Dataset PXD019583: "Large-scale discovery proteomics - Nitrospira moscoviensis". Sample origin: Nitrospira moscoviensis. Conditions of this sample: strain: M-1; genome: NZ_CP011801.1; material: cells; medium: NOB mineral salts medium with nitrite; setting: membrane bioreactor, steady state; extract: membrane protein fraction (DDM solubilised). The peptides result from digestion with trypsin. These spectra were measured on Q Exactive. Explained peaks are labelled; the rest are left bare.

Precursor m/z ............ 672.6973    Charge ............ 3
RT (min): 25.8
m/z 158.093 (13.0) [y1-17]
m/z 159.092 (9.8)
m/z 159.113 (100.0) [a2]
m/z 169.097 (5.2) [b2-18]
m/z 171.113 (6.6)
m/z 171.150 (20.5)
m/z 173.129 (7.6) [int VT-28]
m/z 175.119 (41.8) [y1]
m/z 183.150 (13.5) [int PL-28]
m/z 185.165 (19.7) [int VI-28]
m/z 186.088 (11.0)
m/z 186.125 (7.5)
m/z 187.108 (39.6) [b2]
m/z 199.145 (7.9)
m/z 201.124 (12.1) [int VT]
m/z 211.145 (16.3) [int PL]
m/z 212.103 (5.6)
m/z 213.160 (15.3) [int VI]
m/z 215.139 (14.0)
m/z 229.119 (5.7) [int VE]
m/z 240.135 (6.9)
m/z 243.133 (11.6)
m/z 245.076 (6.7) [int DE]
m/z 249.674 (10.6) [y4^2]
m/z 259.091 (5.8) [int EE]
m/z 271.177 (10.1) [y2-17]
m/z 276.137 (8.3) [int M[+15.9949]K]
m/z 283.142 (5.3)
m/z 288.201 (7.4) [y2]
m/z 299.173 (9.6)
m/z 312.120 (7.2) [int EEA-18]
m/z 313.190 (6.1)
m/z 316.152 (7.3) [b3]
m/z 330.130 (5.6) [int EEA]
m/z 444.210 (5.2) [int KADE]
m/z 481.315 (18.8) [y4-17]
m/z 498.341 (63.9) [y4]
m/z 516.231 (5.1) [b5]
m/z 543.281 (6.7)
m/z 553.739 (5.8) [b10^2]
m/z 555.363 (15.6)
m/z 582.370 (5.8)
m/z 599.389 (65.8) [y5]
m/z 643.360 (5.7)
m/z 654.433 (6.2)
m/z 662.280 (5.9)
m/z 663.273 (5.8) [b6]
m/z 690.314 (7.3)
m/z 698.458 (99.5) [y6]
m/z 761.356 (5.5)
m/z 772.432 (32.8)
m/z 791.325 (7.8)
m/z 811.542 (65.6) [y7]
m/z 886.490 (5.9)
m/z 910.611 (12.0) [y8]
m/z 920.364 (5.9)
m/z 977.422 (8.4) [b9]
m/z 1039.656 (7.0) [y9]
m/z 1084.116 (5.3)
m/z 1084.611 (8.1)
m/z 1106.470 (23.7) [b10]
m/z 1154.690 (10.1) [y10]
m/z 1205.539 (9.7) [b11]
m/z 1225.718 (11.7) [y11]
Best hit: SVEEAM[+15.9949]KADEVIVTPLIR
Reliability: very strong, 99%
PTMs: oxidation on M6 | Calculated monoisotopic mass: 2015.0609 Da | Precursor mass error: +4.5 ppm | Protein match: ATP citrate lyase, alpha subunit (aclA, A0A0K2G940) | Location: 339-356 | Species: Nitrospira moscoviensis | Precursor neutral mass: 2015.070 Da